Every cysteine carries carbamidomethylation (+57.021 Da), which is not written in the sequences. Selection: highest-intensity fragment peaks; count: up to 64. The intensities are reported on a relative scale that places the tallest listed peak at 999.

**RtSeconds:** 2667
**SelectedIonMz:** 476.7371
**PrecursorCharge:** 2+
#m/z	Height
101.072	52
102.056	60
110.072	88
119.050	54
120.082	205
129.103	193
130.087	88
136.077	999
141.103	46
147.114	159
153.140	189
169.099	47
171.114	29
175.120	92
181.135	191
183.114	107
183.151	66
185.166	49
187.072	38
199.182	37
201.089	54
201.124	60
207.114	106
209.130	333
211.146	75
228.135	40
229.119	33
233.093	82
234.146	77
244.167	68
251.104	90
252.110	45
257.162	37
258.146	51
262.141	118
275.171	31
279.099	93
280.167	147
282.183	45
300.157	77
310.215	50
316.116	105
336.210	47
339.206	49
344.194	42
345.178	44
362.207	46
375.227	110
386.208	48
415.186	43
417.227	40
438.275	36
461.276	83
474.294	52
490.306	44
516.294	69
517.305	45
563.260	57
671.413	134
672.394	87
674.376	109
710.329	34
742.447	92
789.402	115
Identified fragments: Imm-Y (136.08) | y1-H2O (129.10) | y1 (147.11) | y2 (262.14) | y7 (789.40) | y3 (375.23) | y6 (674.38) | int. DAE (316.12) | b2 (279.10) | a2 (251.10) | y1-NH3 (130.09) | int. AEV (300.16) | Imm-E (102.06) | y4 (474.29) | int. DAEV (415.19)
Likeliest peptide: YDAEVLDK
P(correct): 99%
Alternative assignments: none close
PTMs: none | Monoisotopic mass: 951.4549 Da | Precursor mass error: +5.0 ppm | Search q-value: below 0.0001 | From protein: Large ribosomal subunit protein uL5 (RPL11, A0A1D8PHW1) | Residues: 167-174 | Observed mass: 951.460 Da | Order not shown by the fragments: A3-E4

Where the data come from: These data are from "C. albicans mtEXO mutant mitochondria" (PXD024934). The biological source of the sample is Candida albicans. Sample conditions: material: isolated mitochondria; extract: FASP trypsin digest. Cleaved with trypsin. Instrument and fragmentation method: LTQ Orbitrap Elite, HCD.